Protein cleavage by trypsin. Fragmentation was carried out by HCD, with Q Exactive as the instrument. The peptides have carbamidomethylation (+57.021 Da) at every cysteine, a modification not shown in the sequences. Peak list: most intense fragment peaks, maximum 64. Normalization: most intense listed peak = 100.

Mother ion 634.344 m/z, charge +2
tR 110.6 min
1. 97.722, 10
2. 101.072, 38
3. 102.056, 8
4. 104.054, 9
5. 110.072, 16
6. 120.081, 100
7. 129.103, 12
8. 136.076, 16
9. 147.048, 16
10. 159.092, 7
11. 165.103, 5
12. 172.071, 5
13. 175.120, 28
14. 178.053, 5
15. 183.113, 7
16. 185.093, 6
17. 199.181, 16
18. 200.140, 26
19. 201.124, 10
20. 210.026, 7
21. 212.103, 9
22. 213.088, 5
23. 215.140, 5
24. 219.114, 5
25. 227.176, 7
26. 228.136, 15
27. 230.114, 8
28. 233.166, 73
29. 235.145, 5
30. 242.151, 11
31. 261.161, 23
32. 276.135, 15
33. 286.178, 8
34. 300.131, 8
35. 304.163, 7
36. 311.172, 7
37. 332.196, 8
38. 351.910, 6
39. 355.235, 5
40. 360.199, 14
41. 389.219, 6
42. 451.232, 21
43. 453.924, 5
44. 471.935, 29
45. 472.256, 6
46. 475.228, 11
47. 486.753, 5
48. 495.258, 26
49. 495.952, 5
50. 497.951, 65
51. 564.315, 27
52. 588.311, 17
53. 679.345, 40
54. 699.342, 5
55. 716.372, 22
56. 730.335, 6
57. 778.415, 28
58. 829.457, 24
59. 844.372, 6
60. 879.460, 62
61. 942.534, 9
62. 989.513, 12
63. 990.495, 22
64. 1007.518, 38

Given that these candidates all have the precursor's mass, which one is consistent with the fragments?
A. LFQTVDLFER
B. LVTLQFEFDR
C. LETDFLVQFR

Selected: A, LFQTVDLFER.

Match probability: 99%
Peak assignments: imm Q = 101.072, imm E = 102.056, imm F = 120.081, y1 = 175.120, int(TV-H2O) = 183.113, int(TV) = 201.124, int(QT-H2O) = 212.103, int(QT) = 230.114, a2 = 233.166, b2 = 261.161, int(FQ) = 276.135, y2 = 304.163, b3 = 389.219, y3 = 451.232, b4-H2O = 472.256, y8-H2O^2+ = 495.258, y4 = 564.315, y5 = 679.345, y6 = 778.415, y7 = 879.460, y8-H2O = 989.513, y8-NH3 = 990.495, y8 = 1007.518